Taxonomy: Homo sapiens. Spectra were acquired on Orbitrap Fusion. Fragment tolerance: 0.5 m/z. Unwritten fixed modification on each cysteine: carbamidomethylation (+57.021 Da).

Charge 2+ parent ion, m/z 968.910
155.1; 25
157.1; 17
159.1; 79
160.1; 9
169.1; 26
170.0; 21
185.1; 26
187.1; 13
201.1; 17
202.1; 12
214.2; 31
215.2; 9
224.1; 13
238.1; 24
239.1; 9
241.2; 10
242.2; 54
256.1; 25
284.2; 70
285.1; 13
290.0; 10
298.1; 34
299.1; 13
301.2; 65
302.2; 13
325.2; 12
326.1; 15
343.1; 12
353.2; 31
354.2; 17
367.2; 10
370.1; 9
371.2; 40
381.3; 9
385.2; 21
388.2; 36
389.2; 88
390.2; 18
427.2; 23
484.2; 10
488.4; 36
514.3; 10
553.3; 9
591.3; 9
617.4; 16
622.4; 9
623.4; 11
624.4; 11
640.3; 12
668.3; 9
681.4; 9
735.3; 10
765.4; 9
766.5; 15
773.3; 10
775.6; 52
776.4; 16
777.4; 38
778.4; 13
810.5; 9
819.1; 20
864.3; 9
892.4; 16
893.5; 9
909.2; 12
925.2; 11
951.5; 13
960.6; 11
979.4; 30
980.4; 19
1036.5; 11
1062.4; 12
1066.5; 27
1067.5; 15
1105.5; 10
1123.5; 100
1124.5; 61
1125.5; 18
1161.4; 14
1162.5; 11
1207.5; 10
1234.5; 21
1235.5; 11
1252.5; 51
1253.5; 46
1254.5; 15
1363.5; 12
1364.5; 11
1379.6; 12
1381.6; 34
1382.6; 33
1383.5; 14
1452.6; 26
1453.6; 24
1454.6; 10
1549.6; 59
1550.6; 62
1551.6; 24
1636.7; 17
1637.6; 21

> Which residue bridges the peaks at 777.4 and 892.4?
Observed difference: 115.0. Matching residue: aspartate (D). Residue mass: 115.0.

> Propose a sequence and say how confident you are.
WNSPAEEGSSDCEVFSK(+8) (very strong, 99%)

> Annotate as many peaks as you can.
- 155.1: y1
- 242.2: y2
- 389.2: y3
- 488.4: y4
- 617.4: y5
- 777.4: y6
- 892.4: y7
- 979.4: y8
- 1066.5: y9
- 1123.5: y10
- 1252.5: y11
- 1381.6: y12
- 1452.6: y13
- 1549.6: y14
- 775.6: y14(2+)
- 1636.7: y15
- 301.2: b2
- 388.2: b3
- 224.1: y2-H2O
- 1105.5: y10-H2O
- 1234.5: y11-H2O
- 1363.5: y12-H2O
- 284.2: b2-NH3
- 370.1: b3-H2O
- 371.2: b3-NH3
- 668.3: b6-NH3
- 390.2: y3 13C
- 778.4: y6 13C
- 893.5: y7 13C
- 980.4: y8 13C
- 1067.5: y9 13C
- 1124.5: y10 13C
- 1253.5: y11 13C
- 1382.6: y12 13C
- 1453.6: y13 13C
- 1550.6: y14 13C
- 1637.6: y15 13C

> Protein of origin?
Heat shock 70 kDa protein 4 (HSPA4, P34932), residues 406 to 422.

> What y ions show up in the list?
y1, y2, y3, y4, y5, y6, y7, y8, y9, y10, y11, y12, y13, y14 and y15.

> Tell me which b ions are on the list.
b2 and b3.